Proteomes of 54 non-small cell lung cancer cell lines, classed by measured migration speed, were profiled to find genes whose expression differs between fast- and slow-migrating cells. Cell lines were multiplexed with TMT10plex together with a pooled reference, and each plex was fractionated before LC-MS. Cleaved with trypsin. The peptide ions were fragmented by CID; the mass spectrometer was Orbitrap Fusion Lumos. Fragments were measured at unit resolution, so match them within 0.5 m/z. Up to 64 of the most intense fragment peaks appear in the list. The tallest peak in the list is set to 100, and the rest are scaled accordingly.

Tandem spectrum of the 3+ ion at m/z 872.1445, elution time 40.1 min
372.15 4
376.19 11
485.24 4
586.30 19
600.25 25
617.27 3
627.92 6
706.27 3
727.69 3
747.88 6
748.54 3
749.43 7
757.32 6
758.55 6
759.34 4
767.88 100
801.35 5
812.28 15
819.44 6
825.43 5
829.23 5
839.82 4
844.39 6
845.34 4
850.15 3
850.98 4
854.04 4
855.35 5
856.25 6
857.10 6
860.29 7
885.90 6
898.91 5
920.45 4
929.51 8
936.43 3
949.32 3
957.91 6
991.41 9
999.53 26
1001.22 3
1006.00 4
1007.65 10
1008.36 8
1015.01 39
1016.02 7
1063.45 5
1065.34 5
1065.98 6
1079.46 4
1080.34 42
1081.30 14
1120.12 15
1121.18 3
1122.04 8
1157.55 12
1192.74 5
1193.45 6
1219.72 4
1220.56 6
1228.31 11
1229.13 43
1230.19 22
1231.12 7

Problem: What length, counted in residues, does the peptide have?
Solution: Residue count: 17.

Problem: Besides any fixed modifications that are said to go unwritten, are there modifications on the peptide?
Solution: Yes, record a TMT 6/10/11-plex tag on the N-terminus, dioxidation on W5, a TMT 6/10/11-plex tag on K9 and a TMT 6/10/11-plex tag on K17.

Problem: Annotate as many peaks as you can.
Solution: b2 = 372.15 | y1 = 376.19 | b3 = 485.24 | y3 = 586.30 | b4 = 600.25 | b9++ = 747.88 | y5 = 757.32 | y10++ = 767.88 | b10++ = 812.28 | y11++ = 825.43 | y6 = 844.39 | y6 iso1 = 845.34 | b11++ = 885.90 | y12++ = 898.91 | b12++ = 929.51 | b13++ = 957.91 | y7 = 991.41 | y13-NH3++ or y13-H2O++ = 999.53 | y13++ = 1007.65 | b14++ = 1015.01 | b7 = 1080.34 | b7 iso1 = 1081.30 | b16++ = 1120.12 | y15++ = 1122.04 | y16++ = 1157.55

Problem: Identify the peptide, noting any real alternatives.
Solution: (+229.16)-AAIDW(+31.99)FDGK(+229.16)EFSGNPIK(+229.16)
Confidence: 90%

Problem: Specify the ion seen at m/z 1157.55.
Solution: At m/z 1157.55: y16++, corresponding to the last 16 residues (AIDWFDGKEFSGNPIK), charge 2+.

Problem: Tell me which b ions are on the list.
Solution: b2, b3, b4, b7, b9, b10, b11, b12, b13, b14 and b16.